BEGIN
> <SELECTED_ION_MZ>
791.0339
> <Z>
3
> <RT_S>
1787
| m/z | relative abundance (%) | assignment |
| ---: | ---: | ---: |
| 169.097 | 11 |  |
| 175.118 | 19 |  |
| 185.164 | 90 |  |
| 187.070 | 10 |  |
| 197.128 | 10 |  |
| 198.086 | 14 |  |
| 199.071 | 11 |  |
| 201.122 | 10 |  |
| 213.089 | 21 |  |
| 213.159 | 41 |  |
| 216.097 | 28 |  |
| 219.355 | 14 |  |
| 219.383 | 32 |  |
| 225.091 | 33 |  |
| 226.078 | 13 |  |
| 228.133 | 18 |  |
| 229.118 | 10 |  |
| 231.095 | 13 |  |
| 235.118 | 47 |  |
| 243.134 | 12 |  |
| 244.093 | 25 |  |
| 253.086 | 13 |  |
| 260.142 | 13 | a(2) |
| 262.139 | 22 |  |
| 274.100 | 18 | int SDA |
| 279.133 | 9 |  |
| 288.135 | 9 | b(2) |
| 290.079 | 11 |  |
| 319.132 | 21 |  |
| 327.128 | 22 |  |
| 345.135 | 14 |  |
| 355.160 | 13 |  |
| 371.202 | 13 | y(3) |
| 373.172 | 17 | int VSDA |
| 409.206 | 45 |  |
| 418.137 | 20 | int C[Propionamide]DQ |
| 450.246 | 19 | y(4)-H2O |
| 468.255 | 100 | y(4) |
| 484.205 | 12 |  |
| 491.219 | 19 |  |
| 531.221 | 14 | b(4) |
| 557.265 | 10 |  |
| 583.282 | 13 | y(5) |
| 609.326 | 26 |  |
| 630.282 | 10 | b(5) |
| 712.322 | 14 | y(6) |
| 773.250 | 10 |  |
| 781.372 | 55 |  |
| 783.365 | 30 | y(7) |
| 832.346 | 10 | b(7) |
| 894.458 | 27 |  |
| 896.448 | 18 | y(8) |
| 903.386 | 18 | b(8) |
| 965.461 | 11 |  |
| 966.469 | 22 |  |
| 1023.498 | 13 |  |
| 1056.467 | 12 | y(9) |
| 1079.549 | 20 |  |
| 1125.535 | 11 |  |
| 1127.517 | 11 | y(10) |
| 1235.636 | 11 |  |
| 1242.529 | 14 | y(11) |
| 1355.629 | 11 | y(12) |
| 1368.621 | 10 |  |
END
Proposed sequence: IC[Propionamide]DQVSDAILDAC[Carbamidomethyl]LAEDPHSK - 0.75

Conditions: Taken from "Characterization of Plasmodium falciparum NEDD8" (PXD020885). Material from Saccharomyces cerevisiae was analysed. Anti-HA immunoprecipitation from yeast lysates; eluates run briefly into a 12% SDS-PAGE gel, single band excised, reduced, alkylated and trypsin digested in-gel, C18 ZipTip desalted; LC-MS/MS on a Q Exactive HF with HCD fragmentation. Sample conditions: strain: BY4741; material: anti-HA immunoprecipitate of cell lysate; genotype: rub1 deletion expressing HA-tagged P. falciparum NEDD8; treatment: anti-HA immunoprecipitation; medium: YPD; extract: in-gel tryptic digest. The protein sample was treated with trypsin for digestion. For these measurements the instrument was Q Exactive HF and fragmentation was done by HCD.